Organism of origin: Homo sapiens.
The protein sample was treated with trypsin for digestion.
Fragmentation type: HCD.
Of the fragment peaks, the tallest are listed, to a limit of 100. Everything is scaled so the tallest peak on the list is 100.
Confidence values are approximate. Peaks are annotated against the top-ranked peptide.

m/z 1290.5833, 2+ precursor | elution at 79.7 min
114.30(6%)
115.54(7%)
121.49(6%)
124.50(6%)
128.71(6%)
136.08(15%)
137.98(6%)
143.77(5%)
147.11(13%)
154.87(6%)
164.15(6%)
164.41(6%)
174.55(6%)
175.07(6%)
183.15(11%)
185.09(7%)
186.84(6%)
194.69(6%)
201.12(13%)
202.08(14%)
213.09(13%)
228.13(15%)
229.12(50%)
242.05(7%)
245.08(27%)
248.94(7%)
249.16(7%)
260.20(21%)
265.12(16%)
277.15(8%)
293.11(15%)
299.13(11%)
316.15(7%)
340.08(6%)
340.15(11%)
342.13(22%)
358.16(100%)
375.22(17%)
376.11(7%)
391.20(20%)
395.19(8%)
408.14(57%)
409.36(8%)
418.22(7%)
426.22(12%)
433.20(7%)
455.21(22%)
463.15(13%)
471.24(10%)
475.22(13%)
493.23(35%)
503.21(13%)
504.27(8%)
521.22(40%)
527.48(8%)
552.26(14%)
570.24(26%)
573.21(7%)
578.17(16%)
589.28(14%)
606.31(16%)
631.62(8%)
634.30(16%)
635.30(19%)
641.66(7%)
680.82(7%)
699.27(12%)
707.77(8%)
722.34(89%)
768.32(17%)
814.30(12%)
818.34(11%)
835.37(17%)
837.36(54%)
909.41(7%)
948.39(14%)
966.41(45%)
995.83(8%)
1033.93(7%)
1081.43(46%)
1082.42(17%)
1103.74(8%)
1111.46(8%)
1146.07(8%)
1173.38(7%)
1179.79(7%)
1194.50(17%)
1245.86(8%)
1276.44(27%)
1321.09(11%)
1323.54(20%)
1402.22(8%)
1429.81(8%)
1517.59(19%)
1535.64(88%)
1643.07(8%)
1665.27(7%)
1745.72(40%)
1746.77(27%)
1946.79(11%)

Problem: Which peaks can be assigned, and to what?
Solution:
mz,ion
358.16,b3
722.34,y6
1535.64,y13
408.14,int. DEY
837.36,y7
229.12,b2
1081.43,y9
966.41,y8
521.22,b4
493.23,a4
245.08,int. DE
570.24,int. PDEID
342.13,int. PDE
455.21,int. LPDE
260.20,y2
391.20,int. YLN
635.30,y5
375.22,y3
835.37,b7
768.32,y13++
606.31,a5
634.30,b5
265.12,int. EY-CO
136.08,imm(Y)
293.11,int. EY
228.13,int. LN
202.08,int. NS
552.26,int. PLPDE
948.39,y8-H2O
213.09,int. PD
503.21,b4-H2O
147.11,y1
463.15,int. EN(+0.98)SM
201.12,a2
299.13,int. NSP
340.15,b3-H2O
277.15,int. YL
504.27,y4
249.16,int. YL-CO
185.09,int. SP
376.11,int. MED

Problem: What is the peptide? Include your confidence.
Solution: LDEYLNSPLPDEIDEN(+0.98)SMEDIK
Est. probability: 0.99
Competing matches: none

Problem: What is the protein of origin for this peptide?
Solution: Chloride intracellular channel protein 4 (CLIC4, Q9Y696), residues 151 to 172.

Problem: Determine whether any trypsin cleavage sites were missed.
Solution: None present.

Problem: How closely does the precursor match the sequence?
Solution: From the calculated m/z, 1290.5809, an error of +1.9 ppm follows.

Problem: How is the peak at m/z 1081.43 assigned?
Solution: The peak at m/z 1081.43 is the ion y9, which here means the last 9 residues (DENSMEDIK), charge 1+.